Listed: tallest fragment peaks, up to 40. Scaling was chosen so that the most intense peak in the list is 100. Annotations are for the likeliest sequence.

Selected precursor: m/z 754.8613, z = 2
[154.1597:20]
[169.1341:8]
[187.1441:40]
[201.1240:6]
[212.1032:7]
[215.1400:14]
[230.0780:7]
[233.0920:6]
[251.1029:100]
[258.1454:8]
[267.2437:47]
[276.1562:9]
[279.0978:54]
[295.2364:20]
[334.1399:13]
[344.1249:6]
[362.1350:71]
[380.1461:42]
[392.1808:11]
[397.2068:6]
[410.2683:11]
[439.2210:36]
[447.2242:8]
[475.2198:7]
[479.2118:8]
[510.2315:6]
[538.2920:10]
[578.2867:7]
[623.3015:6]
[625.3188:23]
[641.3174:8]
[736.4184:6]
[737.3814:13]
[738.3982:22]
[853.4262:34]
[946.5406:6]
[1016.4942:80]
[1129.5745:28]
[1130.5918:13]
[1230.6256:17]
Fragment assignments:
- y2 +EK, 276.1562
- y3 +Y, 439.2210
- y4 +V, 538.2920
- y5 +S, 625.3188
- y6 +L, 738.3982
- y7 +D, 853.4262
- y8 +Y, 1016.4942
- y9 +I, 1129.5745
- y10 +T, 1230.6256
- b2 +DY, 279.0978
- b3 +T, 380.1461
- y2-H2O, 258.1454
- b3-H2O, 362.1350
- b4-H2O, 475.2198
- a2, 251.1029
- internal TI-CO, 187.1441
- internal LS, 201.1240
- internal TI, 215.1400
- internal IYD, 392.1808
- internal YDLS, 479.2118
Best candidate: DYTIYDLSVYEK
Chance of being right: 99%
Could also be: none
Mods: none; Elemental formula: C70H101N13O24; Monoisotopic mass: 1507.7082 Da; Error: -0.1 ppm; Backbone bonds with an ion: 9 of 11; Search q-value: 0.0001; Order taken from the database: D1-Y2, E11-K12

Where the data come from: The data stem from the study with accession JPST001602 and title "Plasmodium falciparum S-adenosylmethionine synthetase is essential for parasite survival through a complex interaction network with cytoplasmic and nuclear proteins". Sample details: organism: Plasmodium falciparum; strain: NF54; extract: streptavidin pull-down of biotinylated proteins; method: nanoLC-MS/MS Orbitrap Exploris 480 DDA positive mode. Digested with trypsin. Spectra were acquired by HCD fragmentation.